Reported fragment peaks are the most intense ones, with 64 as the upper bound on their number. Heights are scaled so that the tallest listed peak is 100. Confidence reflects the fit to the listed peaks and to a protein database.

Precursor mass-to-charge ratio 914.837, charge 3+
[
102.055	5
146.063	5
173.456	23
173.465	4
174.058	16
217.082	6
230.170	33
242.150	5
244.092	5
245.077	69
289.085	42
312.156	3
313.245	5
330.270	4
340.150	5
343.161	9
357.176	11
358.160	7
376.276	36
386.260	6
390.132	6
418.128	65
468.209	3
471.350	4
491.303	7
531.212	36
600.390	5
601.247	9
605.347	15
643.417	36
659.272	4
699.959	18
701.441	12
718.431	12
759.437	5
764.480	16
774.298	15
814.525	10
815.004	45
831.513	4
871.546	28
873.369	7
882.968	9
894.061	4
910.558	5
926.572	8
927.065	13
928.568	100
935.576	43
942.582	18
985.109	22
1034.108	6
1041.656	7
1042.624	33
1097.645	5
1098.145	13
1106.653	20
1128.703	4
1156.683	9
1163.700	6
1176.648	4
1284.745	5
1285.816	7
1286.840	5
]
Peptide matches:
1. [Acetyl]-MDELQDVQLTEIK[TMT6plex]PLLNDK[TMT6plex], 0.99
Modified residues: acetylation on the N-terminus, a TMT 6/10/11-plex tag on K13 and a TMT 6/10/11-plex tag on K19
Chemical formula: C115[13C]8H206N26[15N]2O39S
Explained intensity: 86%
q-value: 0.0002
Protein: Protein NDRG3 (NDRG3, Q9UGV2)
Organism: Homo sapiens
Observed mass: 2741.489 Da
Fragment matches:
376.276: y1+
491.303: y2+
605.347: y3+
718.431: y4+
831.513: y5+
928.568: y6+
1285.816: y7+
643.417: y7++
699.959: y8++
764.480: y9++
815.004: y10++
871.546: y11++
935.576: y12++
985.109: y13++
1042.624: y14++
1106.653: y15++
174.058: b1+
289.085: b2+
418.128: b3+
531.212: b4+
659.272: b5+
774.298: b6+
873.369: b7+
910.558: y6-H2O+
926.572: y12-H2O++
927.065: y12-NH3++
1034.108: y14-NH3++
1097.645: y15-H2O++
1098.145: y15-NH3++
146.063: a1+
390.132: a3+
217.082: internal DE-CO
242.150: internal LQ
244.092: internal QD
245.077: internal DE
340.150: internal DEL-H2O
343.161: internal QDV
357.176: internal LQD
358.160: internal DEL
471.350: internal IK[TMT6plex]
600.390: internal EIK[TMT6plex]
701.441: internal TEIK[TMT6plex]
102.055: immonium E
230.170: tag ion

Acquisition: Sample organism: Homo sapiens. Recorded for this sample: material: sperm from semen; clinical group: normal. Digestion: trypsin. The fragmentation method was HCD, and the measurements were made on Orbitrap Fusion.